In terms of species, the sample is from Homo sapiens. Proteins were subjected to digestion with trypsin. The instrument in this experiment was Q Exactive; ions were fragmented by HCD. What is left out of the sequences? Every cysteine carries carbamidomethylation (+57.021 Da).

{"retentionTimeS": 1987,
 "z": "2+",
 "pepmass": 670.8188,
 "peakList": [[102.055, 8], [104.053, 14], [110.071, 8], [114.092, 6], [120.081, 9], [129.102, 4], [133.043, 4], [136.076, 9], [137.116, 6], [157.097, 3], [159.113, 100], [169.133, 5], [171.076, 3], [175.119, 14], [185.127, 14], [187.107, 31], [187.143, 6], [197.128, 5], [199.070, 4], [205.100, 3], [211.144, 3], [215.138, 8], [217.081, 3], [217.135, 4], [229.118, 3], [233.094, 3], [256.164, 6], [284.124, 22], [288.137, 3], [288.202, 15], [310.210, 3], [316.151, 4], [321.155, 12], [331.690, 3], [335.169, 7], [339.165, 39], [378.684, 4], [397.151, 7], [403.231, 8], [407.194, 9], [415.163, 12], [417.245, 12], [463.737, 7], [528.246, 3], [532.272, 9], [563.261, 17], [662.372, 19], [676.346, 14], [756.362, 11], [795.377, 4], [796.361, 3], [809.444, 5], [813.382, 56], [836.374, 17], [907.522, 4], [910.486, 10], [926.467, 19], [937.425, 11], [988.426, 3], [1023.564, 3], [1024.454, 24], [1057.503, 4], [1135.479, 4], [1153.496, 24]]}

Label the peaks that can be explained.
[(175.119, "y1 +R"), (288.202, "y2 +L"), (417.245, "y3 +E"), (532.272, "y4 +D"), (756.362, "y6 +SH"), (378.684, "y6^2"), (813.382, "y7 +G"), (407.194, "y7^2"), (926.467, "y8 +L"), (463.737, "y8^2"), (1057.503, "y9 +M"), (284.124, "b3 +[-17.0265]-QAT"), (415.163, "b4 +M"), (528.246, "b5 +L"), (795.377, "y7-H2O"), (796.361, "y7-NH3"), (397.151, "b4-H2O"), (102.055, "imm. E"), (104.053, "imm. M"), (110.071, "imm. H")]

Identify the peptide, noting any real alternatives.
#1 [-17.0265]-QATMLGSHDELR, probability 0.99

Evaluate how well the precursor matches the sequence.
The calculated m/z equals 670.8168; accordingly, the error equals +3.0 ppm.